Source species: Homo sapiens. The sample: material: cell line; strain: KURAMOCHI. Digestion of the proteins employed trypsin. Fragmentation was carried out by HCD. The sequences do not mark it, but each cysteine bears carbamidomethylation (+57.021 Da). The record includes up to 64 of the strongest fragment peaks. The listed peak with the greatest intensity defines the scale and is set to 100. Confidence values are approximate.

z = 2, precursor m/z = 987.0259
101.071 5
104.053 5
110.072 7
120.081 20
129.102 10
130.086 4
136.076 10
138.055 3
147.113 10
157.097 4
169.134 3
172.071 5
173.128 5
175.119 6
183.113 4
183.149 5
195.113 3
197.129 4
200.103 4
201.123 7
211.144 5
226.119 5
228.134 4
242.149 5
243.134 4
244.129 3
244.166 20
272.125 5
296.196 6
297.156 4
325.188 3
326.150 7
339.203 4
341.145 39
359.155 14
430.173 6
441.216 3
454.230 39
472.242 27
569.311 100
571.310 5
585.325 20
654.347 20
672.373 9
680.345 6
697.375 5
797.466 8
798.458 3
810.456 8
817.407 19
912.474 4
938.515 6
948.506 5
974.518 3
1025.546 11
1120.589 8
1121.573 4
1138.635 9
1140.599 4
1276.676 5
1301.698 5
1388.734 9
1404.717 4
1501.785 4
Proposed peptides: {"[Carbamyl]-DLSILSYLSQLQPPMPK": 0.99}
PTMs: carbamylation on the N-terminus; Elemental formula: C89H145N21O27S; Calculated mass: 1972.0339 Da; Share of listed intensity explained: 74%; Protein: Polynucleotide 5'-hydroxyl-kinase NOL9 (NOL9, Q5SY16); Protein positions: 521-537
Interpreted peaks:
m/z 101.071: Imm-Q
m/z 104.053: Imm-M
m/z 129.102: y1-H2O
m/z 130.086: y1-NH3
m/z 136.076: Imm-Y
m/z 147.113: y1
m/z 173.128: internal-LS-CO
m/z 183.113: internal-LS-H2O
m/z 195.113: internal-PP
m/z 201.123: internal-LS
m/z 226.119: internal-QP
m/z 242.149: internal-QL
m/z 244.129: a2
m/z 244.166: y2
m/z 272.125: b2
m/z 339.203: internal-LQP
m/z 341.145: b3-H2O
m/z 359.155: b3
m/z 454.230: b4-H2O
m/z 472.242: b4
m/z 569.311: y5
m/z 585.325: b5
m/z 654.347: b6-H2O
m/z 680.345: y6-NH3
m/z 697.375: y6
m/z 810.456: y7
m/z 817.407: b7-H2O
m/z 938.515: y8
m/z 948.506: b8
m/z 1025.546: y9
m/z 1138.635: y10
m/z 1276.676: b11
m/z 1301.698: y11
m/z 1388.734: y12
m/z 1501.785: b13